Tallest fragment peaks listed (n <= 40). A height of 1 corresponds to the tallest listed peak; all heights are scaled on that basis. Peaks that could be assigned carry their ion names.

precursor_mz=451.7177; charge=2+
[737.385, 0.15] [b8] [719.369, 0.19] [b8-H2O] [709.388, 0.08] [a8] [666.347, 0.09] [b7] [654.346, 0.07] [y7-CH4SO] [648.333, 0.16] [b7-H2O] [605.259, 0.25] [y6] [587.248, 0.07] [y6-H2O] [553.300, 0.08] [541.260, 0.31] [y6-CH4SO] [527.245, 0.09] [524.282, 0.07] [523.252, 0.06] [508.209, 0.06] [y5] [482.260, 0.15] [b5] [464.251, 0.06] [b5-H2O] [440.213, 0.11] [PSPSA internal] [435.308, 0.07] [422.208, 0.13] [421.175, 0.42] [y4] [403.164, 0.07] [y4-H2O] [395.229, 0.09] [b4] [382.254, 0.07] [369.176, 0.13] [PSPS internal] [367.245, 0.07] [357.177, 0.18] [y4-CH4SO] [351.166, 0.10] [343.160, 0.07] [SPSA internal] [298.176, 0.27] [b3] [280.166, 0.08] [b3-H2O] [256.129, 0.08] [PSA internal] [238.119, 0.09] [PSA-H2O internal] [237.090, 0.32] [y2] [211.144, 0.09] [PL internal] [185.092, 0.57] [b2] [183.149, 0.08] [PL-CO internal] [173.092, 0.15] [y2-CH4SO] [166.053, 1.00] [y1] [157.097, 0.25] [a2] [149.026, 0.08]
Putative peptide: SPLPSPSAM(ox)
Assignment confidence: very strong
Formula: C38H63N9O14S; Matched intensity: 88%; Backbone bonds with an ion: 6 of 8; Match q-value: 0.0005; From protein: Transcriptional repressor p66-beta (GATAD2B, Q8WXI9); Position in protein: 334-342; Measured neutral mass: 901.421 Da

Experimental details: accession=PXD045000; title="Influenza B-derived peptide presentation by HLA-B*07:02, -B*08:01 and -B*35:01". The sample was taken from Homo sapiens. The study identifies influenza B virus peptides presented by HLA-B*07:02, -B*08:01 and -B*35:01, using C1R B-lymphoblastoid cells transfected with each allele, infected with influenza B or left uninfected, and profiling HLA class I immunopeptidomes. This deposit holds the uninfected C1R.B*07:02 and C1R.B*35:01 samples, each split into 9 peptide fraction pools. Recorded for this sample: strain: C1R.B*07:02; material: B-lymphoblastoid cells; genotype: transfected with HLA-B*07:02; treatment: uninfected; extract: HLA class I peptides immunopurified with W6/32 antibody; fraction: pool 3. The workflow contained no protease digestion step. The instrument was Q Exactive.